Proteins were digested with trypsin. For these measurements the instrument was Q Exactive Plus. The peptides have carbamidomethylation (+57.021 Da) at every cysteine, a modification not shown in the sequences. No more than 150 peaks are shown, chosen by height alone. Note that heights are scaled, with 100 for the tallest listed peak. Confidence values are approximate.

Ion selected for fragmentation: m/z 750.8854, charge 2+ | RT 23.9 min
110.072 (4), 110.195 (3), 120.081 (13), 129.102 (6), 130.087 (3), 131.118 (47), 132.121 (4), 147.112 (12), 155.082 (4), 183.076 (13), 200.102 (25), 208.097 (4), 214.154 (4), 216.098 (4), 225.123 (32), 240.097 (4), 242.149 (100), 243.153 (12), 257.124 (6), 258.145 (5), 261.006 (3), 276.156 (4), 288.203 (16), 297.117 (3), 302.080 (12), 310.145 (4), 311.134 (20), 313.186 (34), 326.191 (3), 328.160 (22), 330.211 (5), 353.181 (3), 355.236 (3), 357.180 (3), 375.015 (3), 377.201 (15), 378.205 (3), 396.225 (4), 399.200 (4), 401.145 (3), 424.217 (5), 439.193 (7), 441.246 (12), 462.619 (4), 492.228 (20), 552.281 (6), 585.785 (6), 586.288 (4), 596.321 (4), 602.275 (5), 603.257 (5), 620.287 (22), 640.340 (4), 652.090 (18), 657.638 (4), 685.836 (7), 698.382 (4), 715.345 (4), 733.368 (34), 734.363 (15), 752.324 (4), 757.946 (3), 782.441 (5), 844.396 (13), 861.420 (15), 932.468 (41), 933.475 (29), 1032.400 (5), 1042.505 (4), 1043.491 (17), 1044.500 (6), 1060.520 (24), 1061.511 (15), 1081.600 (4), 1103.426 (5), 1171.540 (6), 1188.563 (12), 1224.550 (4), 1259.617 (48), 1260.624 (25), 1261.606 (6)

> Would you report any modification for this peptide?
No modification to report.

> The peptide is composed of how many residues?
The peptide is 13 residues long.

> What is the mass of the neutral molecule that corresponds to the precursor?
By the relation M = (m/z − 1.00728) × 2, M is 1499.756 Da.

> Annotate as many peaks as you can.
147.112 → y1+ +K
276.156 → y2+ +E
377.201 → y3+ +T
492.228 → y4+ +D
620.287 → y5+ +Q
733.368 → y6+ +L
861.420 → y7+ +Q
932.468 → y8+ +A
1060.520 → y9+ +Q
1188.563 → y10+ +Q
1259.617 → y11+ +A
242.149 → b2+ +LQ
313.186 → b3+ +A
441.246 → b4+ +Q
640.340 → b6+ +QA
129.102 → y1-H2O+
130.087 → y1-NH3+
258.145 → y2-H2O+
602.275 → y5-H2O+
603.257 → y5-NH3+
844.396 → y7-NH3+
1042.505 → y9-H2O+
1043.491 → y9-NH3+
1171.540 → y10-NH3+
585.785 → y10-H2O++
685.836 → y12-NH3++
225.123 → b2-NH3+
424.217 → b4-NH3+
552.281 → b5-NH3+
214.154 → a2+
200.102 → int QA
257.124 → int QQ
328.160 → int QAQ
399.200 → int AQQA
243.153 → b2+ isotope
378.205 → y3+ isotope
586.288 → y10-H2O++ isotope
933.475 → y8+ isotope
1044.500 → y9-NH3+ isotope
1260.624 → y11+ isotope

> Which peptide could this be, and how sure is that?
1. LQAQQAQLQDTEK 99%

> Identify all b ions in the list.
b2, b3, b4 and b6.

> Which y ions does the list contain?
y1, y2, y3, y4, y5, y6, y7, y8, y9, y10 and y11.

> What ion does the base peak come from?
For m/z 242.149, the assignment is b2+: the first 2 residues (LQ), charge 1+.

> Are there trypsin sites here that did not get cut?
There are none.